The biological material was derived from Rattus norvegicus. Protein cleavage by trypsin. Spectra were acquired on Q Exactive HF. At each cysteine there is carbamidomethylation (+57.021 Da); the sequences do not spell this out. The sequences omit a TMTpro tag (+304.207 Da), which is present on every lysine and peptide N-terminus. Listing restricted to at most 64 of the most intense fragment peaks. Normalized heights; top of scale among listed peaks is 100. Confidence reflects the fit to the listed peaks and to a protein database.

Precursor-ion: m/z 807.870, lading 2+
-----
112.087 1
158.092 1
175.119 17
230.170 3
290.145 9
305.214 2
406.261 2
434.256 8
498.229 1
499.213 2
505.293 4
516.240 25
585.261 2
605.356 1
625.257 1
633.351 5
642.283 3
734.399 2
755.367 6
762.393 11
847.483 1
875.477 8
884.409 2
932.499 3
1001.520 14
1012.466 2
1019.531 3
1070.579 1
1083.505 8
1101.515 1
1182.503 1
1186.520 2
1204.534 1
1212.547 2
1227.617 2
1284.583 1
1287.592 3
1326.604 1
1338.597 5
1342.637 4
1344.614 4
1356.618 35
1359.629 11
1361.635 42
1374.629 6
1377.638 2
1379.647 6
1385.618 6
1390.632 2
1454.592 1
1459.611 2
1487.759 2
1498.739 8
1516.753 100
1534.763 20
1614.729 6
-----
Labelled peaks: imm(R-NH3) (112.087), y1-NH3 (158.092), y1 (175.119), y2 (290.145), cleaved tag (305.214), a1 (406.261), b1 (434.256), y4-H2O (498.229), y4-NH3 (499.213), b2 (505.293), y4 (516.240), y5-H3PO4 (585.261), a3 (605.356), b3 (633.351), y6-H3PO4 (642.283), a4 (734.399), y7-H3PO4 (755.367), b4 (762.393), a5 (847.483), b5 (875.477), y8-H3PO4 (884.409), b6 (932.499), b7-H3PO4 (1001.520), y9-H3PO4 (1012.466), y10-H3PO4 (1083.505), b9-H3PO4 (1227.617), b10-H3PO4 (1342.637), prec (1614.729)
Interpretation: EAQELGS[Phospho]PEDR [99%]
Intensity explained: 36%; Bonds covered: 9 of 10; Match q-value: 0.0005; Organism: Rattus norvegicus; Residues the ladder does not order: P8-E9